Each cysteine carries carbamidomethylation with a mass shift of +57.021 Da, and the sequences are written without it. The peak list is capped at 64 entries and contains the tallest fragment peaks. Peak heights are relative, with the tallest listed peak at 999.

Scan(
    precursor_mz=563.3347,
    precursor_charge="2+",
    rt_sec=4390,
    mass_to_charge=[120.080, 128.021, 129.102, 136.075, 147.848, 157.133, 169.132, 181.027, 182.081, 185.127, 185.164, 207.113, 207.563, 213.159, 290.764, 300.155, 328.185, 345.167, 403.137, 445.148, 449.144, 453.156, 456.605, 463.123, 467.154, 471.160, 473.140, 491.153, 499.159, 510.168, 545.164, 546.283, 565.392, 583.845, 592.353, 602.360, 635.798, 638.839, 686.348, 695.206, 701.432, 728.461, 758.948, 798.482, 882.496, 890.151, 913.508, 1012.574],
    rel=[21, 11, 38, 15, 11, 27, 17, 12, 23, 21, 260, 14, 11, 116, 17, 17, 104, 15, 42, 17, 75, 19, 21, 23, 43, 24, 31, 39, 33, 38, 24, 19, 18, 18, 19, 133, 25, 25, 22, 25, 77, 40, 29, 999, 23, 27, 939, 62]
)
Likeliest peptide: IVDPVSNLRL
Estimated confidence: 0.99
Modifications: none
Molecular formula: C50H88N14O15
Explained intensity: 73%
Bond coverage: 5 of 9
Species: Homo sapiens
Precursor neutral mass: 1124.655 Da
Assignments: {"798.482": "y7", "913.508": "y8", "185.164": "a2", "602.360": "y5", "213.159": "b2", "328.185": "b3", "701.432": "y6", "1012.574": "y9"}

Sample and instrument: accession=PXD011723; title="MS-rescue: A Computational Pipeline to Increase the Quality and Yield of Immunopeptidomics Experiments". Organism: Homo sapiens. Undigested sample; no protease applied. Instrument used: Orbitrap Fusion Lumos.